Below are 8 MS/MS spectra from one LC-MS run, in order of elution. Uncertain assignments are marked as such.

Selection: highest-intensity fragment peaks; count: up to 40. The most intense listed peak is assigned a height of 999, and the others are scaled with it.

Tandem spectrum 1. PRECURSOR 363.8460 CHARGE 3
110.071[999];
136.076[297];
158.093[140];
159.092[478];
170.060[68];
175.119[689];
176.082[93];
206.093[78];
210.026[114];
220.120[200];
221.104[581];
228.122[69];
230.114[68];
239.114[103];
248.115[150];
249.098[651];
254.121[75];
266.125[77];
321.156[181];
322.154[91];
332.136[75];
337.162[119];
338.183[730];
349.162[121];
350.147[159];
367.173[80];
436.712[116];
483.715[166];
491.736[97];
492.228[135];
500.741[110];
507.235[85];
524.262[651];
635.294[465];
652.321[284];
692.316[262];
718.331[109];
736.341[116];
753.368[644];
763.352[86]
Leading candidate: AQHTQWYR
Reliability: firm
Other candidates: none
PTMs: none; Elemental formula: C49H68N16O13; Theoretical neutral mass: 1088.5152 Da
Marked peaks:
110.071[999] immonium H;
136.076[297] immonium Y;
158.093[140] y1-NH3;
159.092[478] immonium W;
170.060[68] ?;
175.119[689] y1;
176.082[93] ?;
206.093[78] ?;
210.026[114] ?;
220.120[200] ?;
221.104[581] internal-HT-H2O;
228.122[69] ?;
230.114[68] internal-TQ;
239.114[103] internal-HT;
248.115[150] ?;
249.098[651] ?;
254.121[75] y3-NH3 2+;
266.125[77] internal-QH;
321.156[181] y2-NH3;
322.154[91] ?;
332.136[75] ?;
337.162[119] b3;
338.183[730] y2;
349.162[121] internal-QHT-H2O;
350.147[159] ?;
367.173[80] internal-QHT;
436.712[116] y6-H2O 2+;
483.715[166] ?;
491.736[97] ?;
492.228[135] ?;
500.741[110] y7-H2O 2+;
507.235[85] y3-NH3;
524.262[651] y3;
635.294[465] y4-NH3;
652.321[284] y4;
692.316[262] ?;
718.331[109] ?;
736.341[116] y5-NH3;
753.368[644] y5;
763.352[86] ?

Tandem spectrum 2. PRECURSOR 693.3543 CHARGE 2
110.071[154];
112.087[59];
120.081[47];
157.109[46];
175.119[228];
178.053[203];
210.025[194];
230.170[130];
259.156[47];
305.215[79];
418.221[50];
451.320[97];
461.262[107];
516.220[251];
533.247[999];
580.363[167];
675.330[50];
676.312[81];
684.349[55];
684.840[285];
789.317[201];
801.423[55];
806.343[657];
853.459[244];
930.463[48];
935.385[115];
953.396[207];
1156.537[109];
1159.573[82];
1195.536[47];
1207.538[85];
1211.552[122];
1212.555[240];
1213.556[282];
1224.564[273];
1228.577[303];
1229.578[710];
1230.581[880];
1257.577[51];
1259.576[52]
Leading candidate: RFNDGTDEK(tmtpro)
Reliability: firm
Other candidates: none
PTMs: a TMTpro tag on K9; Elemental formula: C52[13C]7H93N15[15N]2O21; Theoretical neutral mass: 1384.6907 Da
Marked peaks:
110.071[154] ?;
112.087[59] immonium R-NH3;
120.081[47] immonium F;
157.109[46] ?;
175.119[228] ?;
178.053[203] ?;
210.025[194] ?;
230.170[130] ?;
259.156[47] ?;
305.215[79] whole tag;
418.221[50] b3;
451.320[97] y1;
461.262[107] ?;
516.220[251] b4-NH3;
533.247[999] b4;
580.363[167] y2;
675.330[50] ?;
676.312[81] ?;
684.349[55] precursor-H2O 2+;
684.840[285] precursor-NH3 2+;
789.317[201] b7-NH3;
801.423[55] ?;
806.343[657] b7;
853.459[244] y5;
930.463[48] ?;
935.385[115] b8;
953.396[207] ?;
1156.537[109] ?;
1159.573[82] ?;
1195.536[47] ?;
1207.538[85] ?;
1211.552[122] ?;
1212.555[240] ?;
1213.556[282] ?;
1224.564[273] ?;
1228.577[303] ?;
1229.578[710] ?;
1230.581[880] ?;
1257.577[51] ?;
1259.576[52] ?

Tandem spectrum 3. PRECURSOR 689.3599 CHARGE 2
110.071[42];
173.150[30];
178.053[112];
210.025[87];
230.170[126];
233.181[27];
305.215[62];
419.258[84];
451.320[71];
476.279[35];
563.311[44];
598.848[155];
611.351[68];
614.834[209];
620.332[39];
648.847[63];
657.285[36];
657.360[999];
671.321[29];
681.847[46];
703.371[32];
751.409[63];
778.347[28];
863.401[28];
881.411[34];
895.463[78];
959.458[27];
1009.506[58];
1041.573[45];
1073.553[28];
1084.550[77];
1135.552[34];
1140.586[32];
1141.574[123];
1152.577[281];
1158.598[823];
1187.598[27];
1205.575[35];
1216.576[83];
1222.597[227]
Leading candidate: (tmtpro)-NGSGM(ox)C(cam)K(tmtpro)
Reliability: good
Other candidates: none
PTMs: a TMTpro tag on the N-terminus, oxidation on M5, carbamidomethylation on C6 and a TMTpro tag on K7; Elemental formula: C43[13C]14H98N12[15N]4O18S2; Theoretical neutral mass: 1376.7038 Da
Marked peaks:
110.071[42] ?;
173.150[30] ?;
178.053[112] ?;
210.025[87] ?;
230.170[126] ?;
233.181[27] ?;
305.215[62] whole tag;
419.258[84] b1;
451.320[71] y1;
476.279[35] b2;
563.311[44] b3;
598.848[155] ?;
611.351[68] y2;
614.834[209] ?;
620.332[39] b4;
648.847[63] ?;
657.285[36] ?;
657.360[999] precursor-CH4SO 2+;
671.321[29] ?;
681.847[46] ?;
703.371[32] b5-CH4SO;
751.409[63] y4-CH4SO;
778.347[28] ?;
863.401[28] b6-CH4SO;
881.411[34] ?;
895.463[78] y6-CH4SO;
959.458[27] y6;
1009.506[58] ?;
1041.573[45] ?;
1073.553[28] ?;
1084.550[77] ?;
1135.552[34] ?;
1140.586[32] ?;
1141.574[123] ?;
1152.577[281] ?;
1158.598[823] ?;
1187.598[27] ?;
1205.575[35] ?;
1216.576[83] ?;
1222.597[227] ?

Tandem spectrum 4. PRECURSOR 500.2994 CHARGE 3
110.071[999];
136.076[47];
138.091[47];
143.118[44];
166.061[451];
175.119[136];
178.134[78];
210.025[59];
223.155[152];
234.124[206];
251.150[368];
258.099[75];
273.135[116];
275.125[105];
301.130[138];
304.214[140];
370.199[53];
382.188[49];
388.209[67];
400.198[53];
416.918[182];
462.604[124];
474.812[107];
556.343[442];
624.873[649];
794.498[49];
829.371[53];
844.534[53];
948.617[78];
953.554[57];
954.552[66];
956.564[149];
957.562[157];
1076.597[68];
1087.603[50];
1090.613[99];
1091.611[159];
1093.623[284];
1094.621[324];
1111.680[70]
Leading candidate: IHHYVIEK(tmtpro)R
Reliability: firm
Other candidates: none
PTMs: a TMTpro tag on K8; Elemental formula: C63[13C]7H112N18[15N]2O16; Theoretical neutral mass: 1497.8741 Da
Marked peaks:
110.071[999] immonium H;
136.076[47] immonium Y;
138.091[47] ?;
143.118[44] ?;
166.061[451] ?;
175.119[136] y1;
178.134[78] ?;
210.025[59] ?;
223.155[152] a2;
234.124[206] ?;
251.150[368] b2;
258.099[75] ?;
273.135[116] internal-HY-CO;
275.125[105] internal-HH;
301.130[138] internal-HY;
304.214[140] y2 2+;
370.199[53] b3-H2O;
382.188[49] ?;
388.209[67] b3;
400.198[53] internal-HYV;
416.918[182] y7 3+;
462.604[124] y8 3+;
474.812[107] y5 2+;
556.343[442] y6 2+;
624.873[649] y7 2+;
794.498[49] ?;
829.371[53] ?;
844.534[53] ?;
948.617[78] y5;
953.554[57] ?;
954.552[66] ?;
956.564[149] ?;
957.562[157] ?;
1076.597[68] ?;
1087.603[50] ?;
1090.613[99] ?;
1091.611[159] ?;
1093.623[284] ?;
1094.621[324] ?;
1111.680[70] y6

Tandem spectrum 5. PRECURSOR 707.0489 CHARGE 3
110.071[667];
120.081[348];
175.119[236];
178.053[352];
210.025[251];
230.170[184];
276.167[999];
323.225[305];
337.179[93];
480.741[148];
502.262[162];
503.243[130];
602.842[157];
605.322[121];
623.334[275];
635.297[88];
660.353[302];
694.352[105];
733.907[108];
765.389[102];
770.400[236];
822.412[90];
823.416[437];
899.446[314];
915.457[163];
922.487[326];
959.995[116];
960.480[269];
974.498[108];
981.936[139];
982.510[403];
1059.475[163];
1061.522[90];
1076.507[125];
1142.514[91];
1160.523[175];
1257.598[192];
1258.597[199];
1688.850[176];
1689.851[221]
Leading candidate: WTRVNK(tmtpro)DYVVYDTR
Reliability: fair
Other candidates: none
Marked peaks:
110.071[667] ?;
120.081[348] ?;
175.119[236] y1;
178.053[352] ?;
210.025[251] ?;
230.170[184] ?;
276.167[999] y2;
323.225[305] ?;
337.179[93] ?;
480.741[148] ?;
502.262[162] ?;
503.243[130] ?;
602.842[157] b7 2+;
605.322[121] ?;
623.334[275] ?;
635.297[88] ?;
660.353[302] ?;
694.352[105] ?;
733.907[108] b9 2+;
765.389[102] ?;
770.400[236] ?;
822.412[90] ?;
823.416[437] ?;
899.446[314] ?;
915.457[163] y7;
922.487[326] b12 2+;
959.995[116] ?;
960.480[269] ?;
974.498[108] ?;
981.936[139] ?;
982.510[403] ?;
1059.475[163] ?;
1061.522[90] ?;
1076.507[125] ?;
1142.514[91] ?;
1160.523[175] ?;
1257.598[192] ?;
1258.597[199] ?;
1688.850[176] ?;
1689.851[221] ?

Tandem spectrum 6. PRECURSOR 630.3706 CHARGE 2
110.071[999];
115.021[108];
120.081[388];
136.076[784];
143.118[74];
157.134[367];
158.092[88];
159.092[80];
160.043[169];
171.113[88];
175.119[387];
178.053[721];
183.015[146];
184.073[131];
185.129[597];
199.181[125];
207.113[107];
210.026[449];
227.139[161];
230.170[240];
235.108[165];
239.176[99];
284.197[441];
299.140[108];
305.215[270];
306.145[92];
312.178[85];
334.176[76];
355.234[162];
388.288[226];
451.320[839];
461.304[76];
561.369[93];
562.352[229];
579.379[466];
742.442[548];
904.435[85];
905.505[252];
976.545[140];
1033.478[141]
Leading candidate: ALVAYYQK(tmtpro)
Reliability: firm
Other candidates: none
PTMs: a TMTpro tag on K8; Elemental formula: C54[13C]7H95N11[15N]2O15; Theoretical neutral mass: 1258.7246 Da
Marked peaks:
110.071[999] ?;
115.021[108] ?;
120.081[388] ?;
136.076[784] immonium Y;
143.118[74] internal-VA-CO;
157.134[367] a2;
158.092[88] ?;
159.092[80] ?;
160.043[169] ?;
171.113[88] internal-VA;
175.119[387] ?;
178.053[721] ?;
183.015[146] ?;
184.073[131] ?;
185.129[597] b2;
199.181[125] ?;
207.113[107] internal-AY-CO;
210.026[449] ?;
227.139[161] ?;
230.170[240] ?;
235.108[165] internal-AY;
239.176[99] ?;
284.197[441] b3;
299.140[108] ?;
305.215[270] whole tag;
306.145[92] ?;
312.178[85] ?;
334.176[76] internal-VAY;
355.234[162] b4;
388.288[226] ?;
451.320[839] y1;
461.304[76] ?;
561.369[93] y2-H2O;
562.352[229] y2-NH3;
579.379[466] y2;
742.442[548] y3;
904.435[85] ?;
905.505[252] y4;
976.545[140] y5;
1033.478[141] ?

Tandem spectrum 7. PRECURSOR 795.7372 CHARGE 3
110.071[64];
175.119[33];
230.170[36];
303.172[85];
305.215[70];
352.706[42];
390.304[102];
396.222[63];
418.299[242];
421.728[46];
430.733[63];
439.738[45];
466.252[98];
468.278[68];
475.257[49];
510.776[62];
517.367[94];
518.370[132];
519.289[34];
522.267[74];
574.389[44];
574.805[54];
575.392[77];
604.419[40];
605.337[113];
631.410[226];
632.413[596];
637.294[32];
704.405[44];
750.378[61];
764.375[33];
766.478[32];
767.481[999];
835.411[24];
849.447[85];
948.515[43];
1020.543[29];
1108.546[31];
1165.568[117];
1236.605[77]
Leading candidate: (tmtpro)-YHVSSAAQAGC(cam)VVLDEAFR via the M+1 peak
Reliability: firm
Other candidates: none
PTMs: a TMTpro tag on the N-terminus and carbamidomethylation on C11; Elemental formula: C98[13C]7H163N27[15N]2O32S; Theoretical neutral mass: 2383.1915 Da
Marked peaks:
110.071[64] immonium H;
175.119[33] y1;
230.170[36] ?;
303.172[85] b2 2+;
305.215[70] whole tag;
352.706[42] b3 2+;
390.304[102] ?;
396.222[63] b4 2+;
418.299[242] ?;
421.728[46] ?;
430.733[63] b5-H2O 2+;
439.738[45] b5 2+;
466.252[98] b6-H2O 2+;
468.278[68] b1;
475.257[49] b6 2+;
510.776[62] b7 2+;
517.367[94] ?;
518.370[132] ?;
519.289[34] ?;
522.267[74] y4;
574.389[44] ?;
574.805[54] b8 2+;
575.392[77] ?;
604.419[40] ?;
605.337[113] b2;
631.410[226] ?;
632.413[596] ?;
637.294[32] y5;
704.405[44] b3;
750.378[61] y6;
764.375[33] ?;
766.478[32] ?;
767.481[999] ?;
835.411[24] ?;
849.447[85] y7;
948.515[43] y8;
1020.543[29] b7;
1108.546[31] y9;
1165.568[117] y10;
1236.605[77] y11

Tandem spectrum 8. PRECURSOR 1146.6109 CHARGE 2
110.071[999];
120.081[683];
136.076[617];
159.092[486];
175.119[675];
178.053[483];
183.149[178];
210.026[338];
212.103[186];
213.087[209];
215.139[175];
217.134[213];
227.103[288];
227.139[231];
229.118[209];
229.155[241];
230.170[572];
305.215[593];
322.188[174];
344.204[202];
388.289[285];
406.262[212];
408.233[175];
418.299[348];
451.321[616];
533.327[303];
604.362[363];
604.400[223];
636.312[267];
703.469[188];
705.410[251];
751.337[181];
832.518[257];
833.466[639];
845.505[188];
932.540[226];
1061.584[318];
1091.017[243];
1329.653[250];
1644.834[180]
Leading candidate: (tmtpro)-TLETTISGLTAGEEYVFR via the M+1 peak
Reliability: tentative
Other candidates: none
Marked peaks:
110.071[999] ?;
120.081[683] immonium F;
136.076[617] immonium Y;
159.092[486] ?;
175.119[675] y1;
178.053[483] ?;
183.149[178] ?;
210.026[338] ?;
212.103[186] ?;
213.087[209] ?;
215.139[175] ?;
217.134[213] ?;
227.103[288] ?;
227.139[231] ?;
229.118[209] ?;
229.155[241] ?;
230.170[572] ?;
305.215[593] whole tag;
322.188[174] y2;
344.204[202] ?;
388.289[285] ?;
406.262[212] b1;
408.233[175] ?;
418.299[348] ?;
451.321[616] ?;
533.327[303] ?;
604.362[363] ?;
604.400[223] ?;
636.312[267] ?;
703.469[188] ?;
705.410[251] ?;
751.337[181] ?;
832.518[257] ?;
833.466[639] ?;
845.505[188] ?;
932.540[226] ?;
1061.584[318] ?;
1091.017[243] ?;
1329.653[250] ?;
1644.834[180] ?

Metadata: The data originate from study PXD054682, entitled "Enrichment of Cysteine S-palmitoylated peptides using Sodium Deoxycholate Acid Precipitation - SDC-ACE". The study covers Acyrthosiphon pisum and Mus musculus. Recorded for this sample: material: tissue membrane protein fraction (pooled TMT mix of six tissues); tmt channels: kidney, heart, brain, liver, brown adipose tissue, white adipose tissue (2 replicates each), tissue mixture; extract: SDC-ACE enriched de-palmitoylated peptides; method: TMTpro labelling, high pH RP fractionation, Orbitrap Exploris 480, HCD; fraction: high pH fraction 05. Digestion protease: trypsin. The technique used to fragment the peptides was HCD.